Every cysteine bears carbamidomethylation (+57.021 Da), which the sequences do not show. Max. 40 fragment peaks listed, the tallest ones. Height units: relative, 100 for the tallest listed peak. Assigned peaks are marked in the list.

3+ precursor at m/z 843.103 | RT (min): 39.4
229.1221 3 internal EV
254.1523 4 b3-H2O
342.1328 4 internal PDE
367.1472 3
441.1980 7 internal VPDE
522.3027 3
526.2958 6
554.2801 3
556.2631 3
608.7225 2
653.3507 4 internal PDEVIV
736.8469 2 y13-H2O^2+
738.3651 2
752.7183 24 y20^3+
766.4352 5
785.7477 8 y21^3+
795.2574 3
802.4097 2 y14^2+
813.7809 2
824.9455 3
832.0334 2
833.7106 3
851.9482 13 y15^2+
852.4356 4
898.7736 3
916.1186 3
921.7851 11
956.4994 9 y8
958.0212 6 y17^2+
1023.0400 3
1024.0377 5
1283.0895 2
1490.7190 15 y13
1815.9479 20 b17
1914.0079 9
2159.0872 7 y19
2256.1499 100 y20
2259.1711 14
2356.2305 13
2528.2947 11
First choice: ATVPDEVIVLPAHNDPFEGLHTR
Match probability: 0.90
Modified residues: none | Elemental formula: C113H175N31O35 | Share of listed intensity explained: 66% | Cleavages seen: 9 of 22 | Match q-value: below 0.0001 | Protein: Zinc metallohydrolase, glyoxalase II family (CCNA_00399, A0A0H3C3I8) | Species: Caulobacter vibrioides | Measured neutral mass: 2526.287 Da

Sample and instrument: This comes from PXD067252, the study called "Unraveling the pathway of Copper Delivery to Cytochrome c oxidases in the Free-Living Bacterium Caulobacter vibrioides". The origin of the sample is Caulobacter vibrioides NA1000. Sample conditions: strain: NA1000; material: whole cells. Protease: trypsin. These spectra were measured on timsTOF Pro.